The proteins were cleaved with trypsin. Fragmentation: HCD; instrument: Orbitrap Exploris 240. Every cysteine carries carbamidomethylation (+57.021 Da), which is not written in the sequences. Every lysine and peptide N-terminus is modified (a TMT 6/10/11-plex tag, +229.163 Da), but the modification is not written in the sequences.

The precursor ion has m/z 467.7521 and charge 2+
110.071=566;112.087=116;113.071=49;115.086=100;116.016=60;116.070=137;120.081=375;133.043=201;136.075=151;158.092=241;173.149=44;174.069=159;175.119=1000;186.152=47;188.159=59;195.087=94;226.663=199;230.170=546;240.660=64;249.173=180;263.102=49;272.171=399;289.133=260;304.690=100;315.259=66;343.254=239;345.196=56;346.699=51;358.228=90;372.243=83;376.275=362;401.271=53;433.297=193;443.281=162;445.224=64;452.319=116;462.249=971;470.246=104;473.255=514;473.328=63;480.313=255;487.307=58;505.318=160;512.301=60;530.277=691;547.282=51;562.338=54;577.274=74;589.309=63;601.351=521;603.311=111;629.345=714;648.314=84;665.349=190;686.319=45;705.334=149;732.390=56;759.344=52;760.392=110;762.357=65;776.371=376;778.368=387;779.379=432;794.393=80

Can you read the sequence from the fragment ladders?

The precursor's neutral mass is 933.490 Da, given m/z 467.7521 and charge 2+.

Here is the y series, read from the C-terminus and starting from water plus a proton (19.018):
y1 175.119: +156.101 = R
y 462.249: +287.130 = a gap, perhaps M + R, or T + W
y 577.274: +115.025 = D
y 648.314: +71.040 = A
Gap from the last y ion to MH+: 286.18 = G with the terminal +229.16

From the N-terminus, the b series, with one proton (1.007) as its origin:
b 358.228: +357.221 = a gap, perhaps Q, or A + G, after taking off the terminal +229.16
b 473.255: +115.027 = D
b 530.277: +57.022 = G
b 629.345: +99.068 = V
b 760.392: +131.047 = M
Beyond the last b ion, up to the whole peptide (MH+, less water): 156.09 = R

This spectrum was matched to GADGVMR, which has a computed mass of 933.490 Da.

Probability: 0.99
Assigned peaks: 175.119 [y1]; 462.249 [y4]; 629.345 [b5]; 530.277 [b4]; 230.170 [intact tag]; 601.351 [a5]; 473.255 [b3]; 289.133 [y2-NH3]; 158.092 [y1-NH3]; 112.087 [imm. R-NH3]; 760.392 [b6]; 358.228 [b2]; 648.314 [y6]; 577.274 [y5]; 445.224 [y4-NH3]; 732.390 [a6]